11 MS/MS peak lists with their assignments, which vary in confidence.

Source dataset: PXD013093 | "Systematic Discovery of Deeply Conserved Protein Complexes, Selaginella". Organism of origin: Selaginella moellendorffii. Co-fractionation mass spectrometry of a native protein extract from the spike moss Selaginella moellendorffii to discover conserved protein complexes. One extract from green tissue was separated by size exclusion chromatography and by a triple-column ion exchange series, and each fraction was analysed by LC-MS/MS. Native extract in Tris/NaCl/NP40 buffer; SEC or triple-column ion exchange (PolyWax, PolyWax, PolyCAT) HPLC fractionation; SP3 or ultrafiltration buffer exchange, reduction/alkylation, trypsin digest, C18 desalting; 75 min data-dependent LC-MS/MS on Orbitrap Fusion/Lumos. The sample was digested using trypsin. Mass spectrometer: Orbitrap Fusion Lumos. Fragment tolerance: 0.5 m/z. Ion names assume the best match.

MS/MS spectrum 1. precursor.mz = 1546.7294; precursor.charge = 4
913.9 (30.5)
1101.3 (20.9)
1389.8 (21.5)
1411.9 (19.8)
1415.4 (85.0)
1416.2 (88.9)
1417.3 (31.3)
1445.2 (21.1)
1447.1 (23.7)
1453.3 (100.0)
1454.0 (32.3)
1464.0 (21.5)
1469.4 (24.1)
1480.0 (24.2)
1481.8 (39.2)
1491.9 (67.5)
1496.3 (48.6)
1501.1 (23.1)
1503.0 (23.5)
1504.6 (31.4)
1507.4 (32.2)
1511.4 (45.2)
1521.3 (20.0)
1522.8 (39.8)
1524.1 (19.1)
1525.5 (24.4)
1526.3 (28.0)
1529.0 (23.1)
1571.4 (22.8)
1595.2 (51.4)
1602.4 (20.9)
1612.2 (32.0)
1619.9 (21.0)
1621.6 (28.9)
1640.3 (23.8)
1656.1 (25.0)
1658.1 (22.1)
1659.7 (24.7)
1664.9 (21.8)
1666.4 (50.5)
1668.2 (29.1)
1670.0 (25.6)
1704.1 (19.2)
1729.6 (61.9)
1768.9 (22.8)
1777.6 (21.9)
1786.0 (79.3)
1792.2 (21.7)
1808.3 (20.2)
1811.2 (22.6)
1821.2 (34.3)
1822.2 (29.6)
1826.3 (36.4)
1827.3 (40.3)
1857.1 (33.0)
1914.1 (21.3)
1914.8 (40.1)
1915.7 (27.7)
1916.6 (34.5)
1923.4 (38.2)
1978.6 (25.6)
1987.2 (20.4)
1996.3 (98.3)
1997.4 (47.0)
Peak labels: -
Matches: no reliable match

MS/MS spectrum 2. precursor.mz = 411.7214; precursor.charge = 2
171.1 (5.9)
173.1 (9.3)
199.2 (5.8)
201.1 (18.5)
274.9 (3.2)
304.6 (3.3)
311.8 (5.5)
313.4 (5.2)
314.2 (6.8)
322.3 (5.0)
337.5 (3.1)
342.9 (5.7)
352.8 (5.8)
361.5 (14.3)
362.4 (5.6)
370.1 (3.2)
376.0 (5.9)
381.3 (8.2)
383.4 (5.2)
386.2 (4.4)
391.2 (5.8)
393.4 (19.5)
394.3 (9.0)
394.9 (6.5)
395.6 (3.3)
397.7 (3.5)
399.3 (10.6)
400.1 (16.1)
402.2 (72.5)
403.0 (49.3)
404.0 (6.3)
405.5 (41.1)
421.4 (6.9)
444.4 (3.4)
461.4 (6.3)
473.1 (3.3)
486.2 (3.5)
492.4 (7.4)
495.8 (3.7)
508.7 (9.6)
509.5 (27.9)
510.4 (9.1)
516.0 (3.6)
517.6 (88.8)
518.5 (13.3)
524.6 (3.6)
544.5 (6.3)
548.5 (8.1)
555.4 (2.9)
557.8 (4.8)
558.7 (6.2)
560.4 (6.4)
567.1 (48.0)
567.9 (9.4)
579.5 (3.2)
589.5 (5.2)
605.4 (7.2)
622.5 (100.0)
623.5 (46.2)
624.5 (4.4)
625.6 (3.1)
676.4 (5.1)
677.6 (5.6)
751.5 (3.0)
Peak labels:
- y3 +YAK, 381.3
- y4 +Q, 509.5
- y5 +I, 622.5
- y6 +E, 751.5
- b2 +AE, 201.1
- b3 +I, 314.2
- b6 +QYA, 676.4
- a2, 173.1
- y4 M+1, 510.4
- y5 M+1, 623.5
Matches:
- AEIQYAK: 80%

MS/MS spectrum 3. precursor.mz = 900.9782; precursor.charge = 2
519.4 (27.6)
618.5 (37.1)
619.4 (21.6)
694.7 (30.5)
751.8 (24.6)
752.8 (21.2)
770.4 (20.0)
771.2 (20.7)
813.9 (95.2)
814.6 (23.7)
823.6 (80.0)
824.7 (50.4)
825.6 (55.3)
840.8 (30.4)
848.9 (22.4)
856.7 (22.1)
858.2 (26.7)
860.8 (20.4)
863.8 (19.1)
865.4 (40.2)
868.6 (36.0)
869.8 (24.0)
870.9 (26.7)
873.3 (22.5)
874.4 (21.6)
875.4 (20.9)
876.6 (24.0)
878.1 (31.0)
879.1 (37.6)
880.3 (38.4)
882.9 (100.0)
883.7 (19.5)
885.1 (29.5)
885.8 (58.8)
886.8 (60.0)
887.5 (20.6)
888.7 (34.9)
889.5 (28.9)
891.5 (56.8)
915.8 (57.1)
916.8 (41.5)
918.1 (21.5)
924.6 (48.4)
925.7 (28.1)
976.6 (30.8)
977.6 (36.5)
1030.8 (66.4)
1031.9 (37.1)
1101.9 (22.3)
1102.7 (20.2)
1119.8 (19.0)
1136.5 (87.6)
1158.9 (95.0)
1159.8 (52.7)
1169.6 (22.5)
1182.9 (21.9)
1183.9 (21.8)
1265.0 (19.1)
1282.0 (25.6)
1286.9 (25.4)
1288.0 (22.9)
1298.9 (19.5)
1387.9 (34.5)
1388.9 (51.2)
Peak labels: -
Matches: unidentified

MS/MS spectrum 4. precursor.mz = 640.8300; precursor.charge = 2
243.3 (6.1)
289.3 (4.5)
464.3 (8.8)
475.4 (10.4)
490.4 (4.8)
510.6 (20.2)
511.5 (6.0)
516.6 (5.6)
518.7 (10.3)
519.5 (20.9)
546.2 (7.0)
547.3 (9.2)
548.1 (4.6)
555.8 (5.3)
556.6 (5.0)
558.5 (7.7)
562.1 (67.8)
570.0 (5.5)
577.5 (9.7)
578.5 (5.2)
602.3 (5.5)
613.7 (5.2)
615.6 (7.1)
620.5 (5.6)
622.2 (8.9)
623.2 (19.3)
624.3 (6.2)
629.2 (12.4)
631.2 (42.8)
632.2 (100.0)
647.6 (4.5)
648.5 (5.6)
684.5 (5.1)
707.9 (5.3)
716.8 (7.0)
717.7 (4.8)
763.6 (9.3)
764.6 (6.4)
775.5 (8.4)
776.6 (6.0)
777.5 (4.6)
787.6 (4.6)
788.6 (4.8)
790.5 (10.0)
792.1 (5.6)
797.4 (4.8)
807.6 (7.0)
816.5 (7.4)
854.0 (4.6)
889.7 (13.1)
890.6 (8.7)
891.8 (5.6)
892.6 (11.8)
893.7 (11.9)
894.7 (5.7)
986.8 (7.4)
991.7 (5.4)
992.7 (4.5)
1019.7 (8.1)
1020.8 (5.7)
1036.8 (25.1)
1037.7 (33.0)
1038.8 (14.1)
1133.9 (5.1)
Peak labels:
- y5, 547.3
- b2 +LE, 243.3
- b4 +FE, 519.5
- b5 +K, 647.6
- b9, 1019.7
- b9^2+, 510.6
- b7-17, 816.5
- a9, 991.7
- prec-18^2+, 632.2
Matches:
- LEFEKSVGESR: 35%

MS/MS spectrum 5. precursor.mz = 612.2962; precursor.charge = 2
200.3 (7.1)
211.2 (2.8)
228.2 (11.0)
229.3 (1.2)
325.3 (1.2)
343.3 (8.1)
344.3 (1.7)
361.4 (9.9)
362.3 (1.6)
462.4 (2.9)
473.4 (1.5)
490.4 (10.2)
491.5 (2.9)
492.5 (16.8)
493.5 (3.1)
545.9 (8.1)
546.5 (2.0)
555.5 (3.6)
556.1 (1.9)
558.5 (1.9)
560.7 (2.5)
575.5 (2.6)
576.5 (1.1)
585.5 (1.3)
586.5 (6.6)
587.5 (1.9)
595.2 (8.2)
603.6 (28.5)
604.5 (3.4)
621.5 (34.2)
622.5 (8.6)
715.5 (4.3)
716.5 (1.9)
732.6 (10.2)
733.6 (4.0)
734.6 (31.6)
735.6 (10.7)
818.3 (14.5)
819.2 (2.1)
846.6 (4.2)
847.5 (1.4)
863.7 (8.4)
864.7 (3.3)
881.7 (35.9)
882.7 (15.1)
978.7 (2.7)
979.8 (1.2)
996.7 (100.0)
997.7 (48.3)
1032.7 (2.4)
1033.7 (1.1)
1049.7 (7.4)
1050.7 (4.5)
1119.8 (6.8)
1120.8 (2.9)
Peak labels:
- y2 +WR, 361.4
- y3 +M, 492.5
- y4 +E, 621.5
- y5 +L, 734.6
- y6 +F, 881.7
- y7 +D, 996.7
- y8^2+ +L, 555.5
- b2 +NL, 228.2
- b3 +D, 343.3
- b4 +F, 490.4
- b6 +LE, 732.6
- b7 +M, 863.7
- b8 +W, 1049.7
- y7-18, 978.7
- b2-17, 211.2
- b5-18, 585.5
- b5-17, 586.5
- b6-17, 715.5
- b7-17, 846.6
- b8-17, 1032.7
- a2, 200.3
- a4, 462.4
- a5, 575.5
- y2 M+1, 362.3
- b4 M+1, 491.5
- y3 M+1, 493.5
- b5-17 M+1, 587.5
- y4 M+1, 622.5
- b6 M+1, 733.6
- y5 M+1, 735.6
- b7-17 M+1, 847.5
- y6 M+1, 882.7
- y7-18 M+1, 979.8
- y7 M+1, 997.7
- b8-17 M+1, 1033.7
- b8 M+1, 1050.7
Matches:
- NLDFLEMWR: 90%

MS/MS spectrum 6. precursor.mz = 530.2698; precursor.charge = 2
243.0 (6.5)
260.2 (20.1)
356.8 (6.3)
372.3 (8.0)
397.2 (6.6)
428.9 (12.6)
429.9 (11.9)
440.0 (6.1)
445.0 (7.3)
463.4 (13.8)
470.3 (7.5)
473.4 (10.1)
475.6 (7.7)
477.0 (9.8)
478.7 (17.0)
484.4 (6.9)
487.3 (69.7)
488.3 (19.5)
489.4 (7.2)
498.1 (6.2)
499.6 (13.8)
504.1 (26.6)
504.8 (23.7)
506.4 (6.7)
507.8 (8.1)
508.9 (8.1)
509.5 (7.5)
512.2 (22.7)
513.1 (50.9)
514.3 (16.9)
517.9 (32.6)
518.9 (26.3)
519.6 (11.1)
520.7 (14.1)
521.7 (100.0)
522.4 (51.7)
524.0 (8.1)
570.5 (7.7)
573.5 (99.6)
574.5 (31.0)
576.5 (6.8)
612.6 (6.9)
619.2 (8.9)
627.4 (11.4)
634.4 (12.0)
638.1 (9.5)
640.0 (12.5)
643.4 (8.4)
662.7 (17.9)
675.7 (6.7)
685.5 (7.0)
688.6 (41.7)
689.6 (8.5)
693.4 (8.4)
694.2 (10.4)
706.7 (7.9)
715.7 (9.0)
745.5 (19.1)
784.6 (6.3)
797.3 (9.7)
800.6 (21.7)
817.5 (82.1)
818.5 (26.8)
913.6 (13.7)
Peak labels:
- y2 +LK, 260.2
- y5 +PSE, 573.5
- y6 +D, 688.6
- y7 +E, 817.5
- y8^2+ +K, 473.4
- b4, 487.3
- b8, 913.6
- b4-17, 470.3
- a6, 643.4
- prec-18^2+, 521.7
- b4 M+1, 488.3
- y5 M+1, 574.5
- y6 M+1, 689.6
- y7 M+1, 818.5
Matches:
- NKEDPSELK: 90%

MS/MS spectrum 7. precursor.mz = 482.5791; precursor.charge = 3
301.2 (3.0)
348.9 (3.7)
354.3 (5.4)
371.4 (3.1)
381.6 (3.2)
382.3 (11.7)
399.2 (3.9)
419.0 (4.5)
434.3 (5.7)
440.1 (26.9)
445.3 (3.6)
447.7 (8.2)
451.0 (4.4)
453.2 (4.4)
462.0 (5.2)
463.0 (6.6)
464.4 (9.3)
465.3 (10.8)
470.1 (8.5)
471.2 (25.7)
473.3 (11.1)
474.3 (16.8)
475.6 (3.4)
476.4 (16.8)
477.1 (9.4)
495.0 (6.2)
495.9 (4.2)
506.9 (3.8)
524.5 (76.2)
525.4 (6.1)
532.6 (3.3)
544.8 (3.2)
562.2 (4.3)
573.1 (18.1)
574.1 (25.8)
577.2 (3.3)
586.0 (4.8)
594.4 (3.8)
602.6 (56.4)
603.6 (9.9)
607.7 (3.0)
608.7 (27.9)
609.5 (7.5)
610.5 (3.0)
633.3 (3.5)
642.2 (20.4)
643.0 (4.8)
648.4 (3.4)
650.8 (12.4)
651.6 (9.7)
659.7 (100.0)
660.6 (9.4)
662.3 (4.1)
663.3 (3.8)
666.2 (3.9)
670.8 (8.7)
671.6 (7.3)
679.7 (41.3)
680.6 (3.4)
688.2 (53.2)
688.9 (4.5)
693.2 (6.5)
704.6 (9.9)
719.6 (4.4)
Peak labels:
- y5, 648.4
- y10^2+, 524.5
- y11^2+ +V, 574.1
- y12^2+ +G, 602.6
- y13^2+ +N, 659.7
- y13^3+, 440.1
- y14^2+ +G, 688.2
- b5, 399.2
Matches:
- AGNGVGTAVADEKEK: 95%

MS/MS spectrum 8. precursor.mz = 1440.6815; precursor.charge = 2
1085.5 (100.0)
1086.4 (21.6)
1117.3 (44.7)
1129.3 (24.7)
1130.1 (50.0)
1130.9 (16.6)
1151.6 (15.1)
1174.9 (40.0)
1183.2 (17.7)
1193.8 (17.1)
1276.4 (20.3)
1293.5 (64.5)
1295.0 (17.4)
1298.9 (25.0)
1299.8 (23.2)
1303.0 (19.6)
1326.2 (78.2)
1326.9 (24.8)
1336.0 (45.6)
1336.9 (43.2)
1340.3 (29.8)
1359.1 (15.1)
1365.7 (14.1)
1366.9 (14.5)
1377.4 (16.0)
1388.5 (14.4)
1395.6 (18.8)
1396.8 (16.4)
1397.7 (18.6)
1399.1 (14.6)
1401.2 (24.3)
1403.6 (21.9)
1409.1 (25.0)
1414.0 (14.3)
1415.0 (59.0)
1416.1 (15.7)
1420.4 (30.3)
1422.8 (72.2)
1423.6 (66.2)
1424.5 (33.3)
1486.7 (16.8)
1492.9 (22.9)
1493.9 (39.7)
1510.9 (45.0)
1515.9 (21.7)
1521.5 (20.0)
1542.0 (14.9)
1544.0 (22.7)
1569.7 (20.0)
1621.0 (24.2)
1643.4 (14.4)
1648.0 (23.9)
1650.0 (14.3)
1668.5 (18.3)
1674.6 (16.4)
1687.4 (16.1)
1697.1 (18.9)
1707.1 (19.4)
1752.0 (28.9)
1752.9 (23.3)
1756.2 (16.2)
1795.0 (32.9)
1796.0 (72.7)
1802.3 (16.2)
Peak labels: -
Matches: no confident match

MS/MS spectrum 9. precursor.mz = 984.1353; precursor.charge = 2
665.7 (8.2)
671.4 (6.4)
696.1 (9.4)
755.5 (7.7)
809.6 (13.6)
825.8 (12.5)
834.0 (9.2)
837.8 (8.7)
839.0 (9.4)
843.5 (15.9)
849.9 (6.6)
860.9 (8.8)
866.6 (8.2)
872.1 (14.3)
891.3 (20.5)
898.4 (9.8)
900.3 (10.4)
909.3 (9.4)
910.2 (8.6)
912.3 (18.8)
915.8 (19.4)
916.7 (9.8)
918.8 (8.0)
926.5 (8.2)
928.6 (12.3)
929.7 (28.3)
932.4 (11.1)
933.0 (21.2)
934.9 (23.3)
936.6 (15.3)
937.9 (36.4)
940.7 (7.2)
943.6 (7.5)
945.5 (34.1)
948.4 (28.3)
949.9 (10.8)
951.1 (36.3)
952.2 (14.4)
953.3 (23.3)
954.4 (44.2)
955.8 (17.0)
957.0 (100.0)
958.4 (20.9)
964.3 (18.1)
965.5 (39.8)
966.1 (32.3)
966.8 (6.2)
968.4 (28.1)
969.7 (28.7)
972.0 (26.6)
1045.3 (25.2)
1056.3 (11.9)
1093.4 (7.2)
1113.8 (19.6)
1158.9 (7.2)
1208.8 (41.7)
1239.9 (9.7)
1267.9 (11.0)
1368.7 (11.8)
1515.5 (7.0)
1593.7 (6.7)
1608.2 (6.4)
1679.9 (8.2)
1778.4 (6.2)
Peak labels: -
Matches: unknown

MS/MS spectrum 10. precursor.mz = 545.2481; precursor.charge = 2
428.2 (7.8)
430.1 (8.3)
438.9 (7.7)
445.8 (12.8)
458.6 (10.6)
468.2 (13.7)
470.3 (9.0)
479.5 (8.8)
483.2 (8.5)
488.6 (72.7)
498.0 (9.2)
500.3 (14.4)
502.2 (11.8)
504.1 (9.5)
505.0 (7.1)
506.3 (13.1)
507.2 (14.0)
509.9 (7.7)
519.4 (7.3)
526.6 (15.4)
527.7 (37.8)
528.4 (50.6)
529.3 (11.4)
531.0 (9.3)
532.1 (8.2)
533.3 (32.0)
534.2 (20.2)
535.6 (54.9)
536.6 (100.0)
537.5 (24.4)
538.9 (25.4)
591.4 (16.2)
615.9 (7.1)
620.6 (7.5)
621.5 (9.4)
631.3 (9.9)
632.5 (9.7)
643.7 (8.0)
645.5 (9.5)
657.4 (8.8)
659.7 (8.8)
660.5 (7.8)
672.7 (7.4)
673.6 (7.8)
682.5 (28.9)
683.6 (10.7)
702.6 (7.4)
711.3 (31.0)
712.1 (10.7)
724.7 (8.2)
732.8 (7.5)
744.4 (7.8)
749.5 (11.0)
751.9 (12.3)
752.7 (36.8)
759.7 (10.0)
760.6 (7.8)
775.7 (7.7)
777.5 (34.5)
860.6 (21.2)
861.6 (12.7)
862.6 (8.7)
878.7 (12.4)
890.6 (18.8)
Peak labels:
- y5, 749.5
- y7^2+ +PE, 488.6
- prec-18^2+, 536.6
Matches:
- NPEEYYFK: 45%

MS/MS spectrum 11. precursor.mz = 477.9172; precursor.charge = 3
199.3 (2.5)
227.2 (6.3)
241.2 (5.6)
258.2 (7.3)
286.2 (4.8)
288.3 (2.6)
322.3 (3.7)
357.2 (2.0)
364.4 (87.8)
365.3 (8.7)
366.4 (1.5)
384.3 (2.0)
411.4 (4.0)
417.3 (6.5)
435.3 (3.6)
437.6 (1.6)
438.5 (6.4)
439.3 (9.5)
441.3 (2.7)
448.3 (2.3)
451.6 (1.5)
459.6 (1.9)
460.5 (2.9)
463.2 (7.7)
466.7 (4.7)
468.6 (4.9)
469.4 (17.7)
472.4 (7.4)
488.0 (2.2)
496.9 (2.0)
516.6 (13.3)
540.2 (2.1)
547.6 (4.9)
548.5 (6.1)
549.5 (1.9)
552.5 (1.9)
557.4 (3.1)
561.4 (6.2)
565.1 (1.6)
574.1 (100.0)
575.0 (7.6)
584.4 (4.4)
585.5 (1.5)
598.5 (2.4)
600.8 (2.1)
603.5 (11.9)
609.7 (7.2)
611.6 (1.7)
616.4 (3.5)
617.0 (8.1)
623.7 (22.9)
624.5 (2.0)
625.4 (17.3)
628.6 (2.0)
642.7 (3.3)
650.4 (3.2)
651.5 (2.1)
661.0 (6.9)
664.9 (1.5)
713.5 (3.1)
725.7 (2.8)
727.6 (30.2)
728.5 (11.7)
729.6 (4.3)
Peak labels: -
Matches: not identified